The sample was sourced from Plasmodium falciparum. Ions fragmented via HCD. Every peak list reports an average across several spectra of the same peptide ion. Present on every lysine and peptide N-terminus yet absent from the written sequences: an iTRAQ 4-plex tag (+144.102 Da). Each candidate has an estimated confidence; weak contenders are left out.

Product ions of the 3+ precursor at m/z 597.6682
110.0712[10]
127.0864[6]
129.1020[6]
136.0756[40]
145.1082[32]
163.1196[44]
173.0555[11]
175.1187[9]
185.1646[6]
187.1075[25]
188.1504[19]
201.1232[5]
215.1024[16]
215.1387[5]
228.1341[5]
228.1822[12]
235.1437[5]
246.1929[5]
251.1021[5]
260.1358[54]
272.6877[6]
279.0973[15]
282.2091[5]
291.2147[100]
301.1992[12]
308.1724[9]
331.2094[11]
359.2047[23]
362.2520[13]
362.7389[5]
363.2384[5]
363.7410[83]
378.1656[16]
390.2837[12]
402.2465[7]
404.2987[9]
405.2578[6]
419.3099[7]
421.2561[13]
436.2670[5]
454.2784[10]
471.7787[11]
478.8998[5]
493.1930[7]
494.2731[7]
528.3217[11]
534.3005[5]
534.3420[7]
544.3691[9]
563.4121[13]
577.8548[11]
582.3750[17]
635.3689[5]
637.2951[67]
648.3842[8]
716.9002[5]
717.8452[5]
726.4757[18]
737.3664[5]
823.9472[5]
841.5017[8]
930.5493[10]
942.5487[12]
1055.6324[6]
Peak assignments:
mz,ion
291.2147,y1 +K
563.4121,y2 +K
282.2091,y2++
726.4757,y3 +Y
363.7410,y3++
841.5017,y4 +D
421.2561,y4++
942.5487,y5 +T
471.7787,y5++
1055.6324,y6 +L
528.3217,y6++
577.8548,y7++ +V
635.3689,y8++ +D
716.9002,y9++ +Y
260.1358,b1 +D
359.2047,b2 +V
637.2951,b4 +YD
331.2094,a2
494.2731,a3
187.1075,internal DV-CO
215.1024,internal DV
215.1387,internal LT
251.1021,internal YD-CO
279.0973,internal YD
378.1656,internal VYD
436.2670,internal YK
136.0756,imm. Y
145.1082,intact tag
First choice: DVYDVLTDYKK
P(correct): 0.99
Chemical formula: C74[13C]9H131N16[15N]3O24; Theoretical neutral mass: 1789.9827 Da; Residues the ladder does not order: none